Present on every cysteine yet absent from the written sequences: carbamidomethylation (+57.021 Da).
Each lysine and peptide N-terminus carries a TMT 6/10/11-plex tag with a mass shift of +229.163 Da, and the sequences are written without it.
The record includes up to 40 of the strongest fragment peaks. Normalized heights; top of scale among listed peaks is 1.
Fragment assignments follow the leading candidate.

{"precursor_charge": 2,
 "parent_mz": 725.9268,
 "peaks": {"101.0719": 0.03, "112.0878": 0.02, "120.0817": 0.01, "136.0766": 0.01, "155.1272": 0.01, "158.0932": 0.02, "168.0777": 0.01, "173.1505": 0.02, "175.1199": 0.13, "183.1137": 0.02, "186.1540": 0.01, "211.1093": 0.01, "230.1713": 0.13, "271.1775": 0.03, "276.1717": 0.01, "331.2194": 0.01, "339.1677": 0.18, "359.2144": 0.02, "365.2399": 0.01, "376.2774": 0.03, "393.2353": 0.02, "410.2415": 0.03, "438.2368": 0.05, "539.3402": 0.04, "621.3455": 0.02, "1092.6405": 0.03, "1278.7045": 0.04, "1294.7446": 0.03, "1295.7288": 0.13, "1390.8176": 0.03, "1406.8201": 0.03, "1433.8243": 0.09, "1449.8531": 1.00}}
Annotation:
175.1199  y1
1092.6405  y7
359.2144  b1
158.0932  y1-NH3
331.2194  a1
112.0878  R-NH3 immonium
230.1713  tag ion
Peptide call: ETTMNIKR
Match confidence: strong, 90%
Elemental formula: C56[13C]8H113N15[15N]2O18S | Calculated monoisotopic mass: 1449.8379 Da | Explained intensity: 16% | Bond coverage: 2 of 7 | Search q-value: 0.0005 | Taxon: Cupriavidus necator | Neutral mass: 1449.839 Da | Order taken from the database: T2-K7

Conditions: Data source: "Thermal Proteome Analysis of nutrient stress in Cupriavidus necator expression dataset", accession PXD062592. The sample was sourced from Cupriavidus necator H16. Conditions of this sample: strain: H16; material: cells. The proteins had been digested by trypsin. Source instrument: Q Exactive. The software merged each recognised isotope cluster into one peak at charge 1.